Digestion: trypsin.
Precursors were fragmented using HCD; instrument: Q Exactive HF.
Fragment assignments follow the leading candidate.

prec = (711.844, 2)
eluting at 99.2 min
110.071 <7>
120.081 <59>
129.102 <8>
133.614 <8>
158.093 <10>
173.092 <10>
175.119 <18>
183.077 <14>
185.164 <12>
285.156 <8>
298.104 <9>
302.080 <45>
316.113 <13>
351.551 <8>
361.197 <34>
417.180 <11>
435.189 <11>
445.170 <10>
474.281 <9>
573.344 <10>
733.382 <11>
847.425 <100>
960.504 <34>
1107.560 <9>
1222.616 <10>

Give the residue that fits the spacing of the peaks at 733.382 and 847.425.
Gap: 114.043 | Match: asparagine (N) | Residue mass: 114.043

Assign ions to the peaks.
120.081: imm F
158.093: y1-NH3
173.092: a2
175.119: y1
183.077: b2-H2O
298.104: b3-H2O
316.113: b3
361.197: y2
445.170: b4-H2O
474.281: y3
573.344: y4
733.382: y5
847.425: y6
960.504: y7
1107.560: y8
1222.616: y9

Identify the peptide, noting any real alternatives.
EADFINC[Carbamidomethyl]VIWR
Confidence: 99%
Also possible: none

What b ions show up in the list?
b3.